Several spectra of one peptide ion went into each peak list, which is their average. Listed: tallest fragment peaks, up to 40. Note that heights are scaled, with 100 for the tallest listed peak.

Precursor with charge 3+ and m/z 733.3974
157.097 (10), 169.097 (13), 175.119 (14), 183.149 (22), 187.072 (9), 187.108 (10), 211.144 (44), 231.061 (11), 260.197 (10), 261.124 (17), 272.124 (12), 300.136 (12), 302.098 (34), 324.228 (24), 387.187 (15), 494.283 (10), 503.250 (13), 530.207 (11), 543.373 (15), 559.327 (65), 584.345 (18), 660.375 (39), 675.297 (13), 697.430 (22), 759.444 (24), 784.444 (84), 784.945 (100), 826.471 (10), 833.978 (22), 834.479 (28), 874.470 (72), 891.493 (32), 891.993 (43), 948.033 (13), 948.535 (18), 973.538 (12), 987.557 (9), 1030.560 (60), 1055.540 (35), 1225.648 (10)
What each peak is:
157.097	internal-GV
169.097	internal-PA
183.149	a2
187.072	internal-EG
211.144	b2
260.197	y2
261.124	internal-PY
272.124	internal-GVD
300.136	internal-PAM
302.098	internal-EGD
324.228	b3
503.250	internal-PYIE
559.327	y5
584.345	b5
660.375	y6
675.297	internal-PYIEGD
697.430	b6
759.444	y7
826.471	b7
874.470	y8
973.538	y9
1030.560	y10
1055.540	b10
1225.648	b12
Peptide: PIIPYIEGDGIGVDVTPAMLK, 0.99
Mods: none; Theoretical neutral mass: 2197.1704 Da; From protein: Isocitrate dehydrogenase [NADP] (icd, P08200); Residues: 27-47; Protein's organism: Escherichia coli

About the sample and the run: Taxon: Escherichia coli. Tandem mass spectra were obtained by HCD.